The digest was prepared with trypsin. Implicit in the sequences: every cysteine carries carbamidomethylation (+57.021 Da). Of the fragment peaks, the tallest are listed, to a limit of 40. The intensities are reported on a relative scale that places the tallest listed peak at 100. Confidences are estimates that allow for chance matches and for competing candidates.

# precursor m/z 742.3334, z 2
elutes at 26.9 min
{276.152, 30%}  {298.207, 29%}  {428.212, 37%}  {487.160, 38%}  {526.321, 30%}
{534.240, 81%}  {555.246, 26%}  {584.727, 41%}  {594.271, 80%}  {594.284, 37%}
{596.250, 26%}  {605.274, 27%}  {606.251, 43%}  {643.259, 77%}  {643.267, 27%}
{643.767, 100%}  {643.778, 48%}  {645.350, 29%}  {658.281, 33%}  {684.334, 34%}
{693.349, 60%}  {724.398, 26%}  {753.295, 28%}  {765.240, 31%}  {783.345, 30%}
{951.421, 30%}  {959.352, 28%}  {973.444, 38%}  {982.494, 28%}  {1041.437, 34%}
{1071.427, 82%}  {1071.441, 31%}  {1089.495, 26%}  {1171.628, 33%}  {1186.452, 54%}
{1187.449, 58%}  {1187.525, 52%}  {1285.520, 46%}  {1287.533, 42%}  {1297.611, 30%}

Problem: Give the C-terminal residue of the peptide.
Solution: Residue: lysine (K).

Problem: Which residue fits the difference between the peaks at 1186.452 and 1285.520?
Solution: Taking the difference yields 99.068, in agreement with valine (V), residue mass 99.068.

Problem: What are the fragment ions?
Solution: 276.15 -> y2 +EK | 534.24 -> y4 +EE | 1071.43 -> y8 | 1186.45 -> y9 +D | 1285.52 -> y10 +V | 643.27 -> y10^2 | 298.21 -> b3 +VVV | 526.32 -> b5 +DL | 973.44 -> y8-H3PO4 | 584.73 -> y9-H2O^2 | 1187.53 -> y10-H3PO4 | 594.27 -> y10-H3PO4^2 | 724.40 -> b7-H3PO4 | 693.35 -> precursor-H3PO4^2 | 1187.45 -> y9 13C

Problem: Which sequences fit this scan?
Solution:
- VVVDLS(+79.97)EQEEEK (almost certain)

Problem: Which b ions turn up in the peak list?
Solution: b3 and b5.